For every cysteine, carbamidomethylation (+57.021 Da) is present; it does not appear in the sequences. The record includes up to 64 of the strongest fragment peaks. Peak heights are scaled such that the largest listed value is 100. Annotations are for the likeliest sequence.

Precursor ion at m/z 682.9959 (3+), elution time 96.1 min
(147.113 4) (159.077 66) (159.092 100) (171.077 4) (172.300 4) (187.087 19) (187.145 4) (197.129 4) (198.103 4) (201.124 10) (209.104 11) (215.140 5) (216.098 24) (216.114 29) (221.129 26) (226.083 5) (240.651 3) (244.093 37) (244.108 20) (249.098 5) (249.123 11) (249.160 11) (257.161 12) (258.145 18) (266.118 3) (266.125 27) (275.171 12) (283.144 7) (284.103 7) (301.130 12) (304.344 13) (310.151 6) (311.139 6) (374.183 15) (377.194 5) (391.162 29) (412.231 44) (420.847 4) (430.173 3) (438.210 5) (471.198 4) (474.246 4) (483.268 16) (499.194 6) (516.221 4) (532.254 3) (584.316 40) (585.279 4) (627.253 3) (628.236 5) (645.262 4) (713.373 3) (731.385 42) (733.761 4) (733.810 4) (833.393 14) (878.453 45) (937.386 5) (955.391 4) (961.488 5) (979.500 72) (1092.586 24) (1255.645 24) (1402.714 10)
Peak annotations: 147.113 [y1 +K] | 275.171 [y2 +Q] | 412.231 [y3 +H] | 483.268 [y4 +A] | 584.316 [y5 +T] | 731.385 [y6 +F] | 878.453 [y7 +F] | 979.500 [y8 +T] | 1092.586 [y9 +I] | 1255.645 [y10 +Y] | 1402.714 [y11 +F] | 159.077 [b2 +TG] | 216.098 [b3 +G] | 516.221 [b5 +WN] | 645.262 [b6 +E] | 955.391 [b8 +FY] | 257.161 [y2-H2O] | 258.145 [y2-NH3] | 198.103 [y3-NH3(2+)] | 713.373 [y6-H2O] | 961.488 [y8-H2O] | 499.194 [b5-NH3] | 627.253 [b6-H2O] | 628.236 [b6-NH3] | 937.386 [b8-H2O] | 187.145 [internal IT-CO] | 197.129 [internal IT-H2O] | 209.104 [internal AH] | 215.140 [internal IT] | 216.114 [internal GW-CO] | 221.129 [internal TF-CO] | 226.083 [internal NE-H2O] | 244.093 [internal NE] | 244.108 [internal GW] | 249.123 [internal TF] | 266.125 [internal HQ] | 283.144 [internal FY-CO] | 301.130 [internal WN] | 310.151 [internal TAH] | 311.139 [internal FY] | 391.162 [internal NEF] | 430.173 [internal WNE] | 438.210 [internal TAHQ] | 159.092 [imm W]
Possible identities:
- TGGWNEFYITFFTAHQK (confidence 0.99)
Chemical formula: C98H131N23O26
Calculated mass: 2045.9636 Da
Error: +1.1 ppm
Precursor neutral mass: 2045.966 Da
Stretches of unproven order: T1-G2, W4-N5

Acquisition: The protease here was trypsin. The instrument was Q Exactive.